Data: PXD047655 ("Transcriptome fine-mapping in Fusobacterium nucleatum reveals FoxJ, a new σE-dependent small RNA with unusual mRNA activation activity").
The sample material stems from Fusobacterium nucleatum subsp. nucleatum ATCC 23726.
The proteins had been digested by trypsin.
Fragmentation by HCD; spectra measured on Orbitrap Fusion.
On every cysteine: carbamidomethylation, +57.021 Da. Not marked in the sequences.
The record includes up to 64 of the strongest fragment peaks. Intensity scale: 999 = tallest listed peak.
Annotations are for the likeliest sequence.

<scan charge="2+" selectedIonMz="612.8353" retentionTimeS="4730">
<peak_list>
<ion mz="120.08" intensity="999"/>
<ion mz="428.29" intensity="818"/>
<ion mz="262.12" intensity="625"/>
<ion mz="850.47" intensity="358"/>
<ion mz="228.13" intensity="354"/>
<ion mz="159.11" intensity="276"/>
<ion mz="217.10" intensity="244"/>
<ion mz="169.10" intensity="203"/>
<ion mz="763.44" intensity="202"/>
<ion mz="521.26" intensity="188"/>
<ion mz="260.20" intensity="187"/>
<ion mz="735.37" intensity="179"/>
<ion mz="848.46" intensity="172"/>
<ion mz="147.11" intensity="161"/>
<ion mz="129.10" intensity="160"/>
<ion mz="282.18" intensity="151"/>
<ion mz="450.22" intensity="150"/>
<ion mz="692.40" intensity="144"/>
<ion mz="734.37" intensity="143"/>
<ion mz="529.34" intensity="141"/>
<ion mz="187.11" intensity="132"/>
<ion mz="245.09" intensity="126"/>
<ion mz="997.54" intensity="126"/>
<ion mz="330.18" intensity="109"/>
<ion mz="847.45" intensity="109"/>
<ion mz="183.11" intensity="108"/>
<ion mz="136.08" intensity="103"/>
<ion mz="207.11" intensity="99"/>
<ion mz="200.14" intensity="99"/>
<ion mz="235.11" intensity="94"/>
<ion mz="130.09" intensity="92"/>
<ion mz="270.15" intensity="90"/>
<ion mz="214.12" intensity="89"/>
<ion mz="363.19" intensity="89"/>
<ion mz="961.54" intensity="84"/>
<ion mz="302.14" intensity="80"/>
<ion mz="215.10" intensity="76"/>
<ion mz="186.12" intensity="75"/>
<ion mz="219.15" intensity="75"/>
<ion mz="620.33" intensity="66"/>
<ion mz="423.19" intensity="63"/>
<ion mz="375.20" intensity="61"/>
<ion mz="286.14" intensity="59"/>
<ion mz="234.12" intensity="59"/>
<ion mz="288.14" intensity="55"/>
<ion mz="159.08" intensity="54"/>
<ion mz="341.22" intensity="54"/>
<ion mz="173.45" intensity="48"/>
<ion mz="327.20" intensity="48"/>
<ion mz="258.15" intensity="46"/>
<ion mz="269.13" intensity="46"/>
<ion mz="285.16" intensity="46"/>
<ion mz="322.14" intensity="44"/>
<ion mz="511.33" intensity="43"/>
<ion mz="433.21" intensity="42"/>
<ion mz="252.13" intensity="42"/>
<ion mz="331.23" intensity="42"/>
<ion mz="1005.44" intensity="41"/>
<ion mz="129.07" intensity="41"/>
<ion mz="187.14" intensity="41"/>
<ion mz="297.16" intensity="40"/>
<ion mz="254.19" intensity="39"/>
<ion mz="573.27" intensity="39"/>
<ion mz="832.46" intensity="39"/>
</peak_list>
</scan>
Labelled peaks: {"147.11": "y1 +K", "260.20": "y2 +I", "331.23": "y3 +A", "428.29": "y4 +P", "529.34": "y5 +T", "692.40": "y6 +Y", "763.44": "y7 +A", "850.47": "y8 +S", "997.54": "y9 +F", "129.07": "b2 +AG", "228.13": "b3 +V", "375.20": "b4 +F", "129.10": "y1-H2O", "130.09": "y1-NH3", "511.33": "y5-H2O", "832.46": "y8-H2O", "200.14": "a3", "159.08": "internal SA", "169.10": "internal PA", "207.11": "internal FS-CO", "217.10": "internal FS-H2O", "235.11": "internal FS", "252.13": "internal TPA-H2O", "270.15": "internal TPA", "282.18": "internal PAI", "322.14": "internal SAY", "423.19": "internal SAYT", "433.21": "internal AYTP", "120.08": "imm. F", "136.08": "imm. Y"}
Possible sequences:
1. AGVFSAYTPAIK - 0.99
Modified residues: none
Chemical formula: C58H89N13O16
Calculated mass: 1223.6550 Da
Error: +0.8 ppm
Share of listed intensity explained: 59%
Protein match: Formate acetyltransferase (pflB, D5RDZ7)
Protein positions: 138-149
Protein's organism: Fusobacterium nucleatum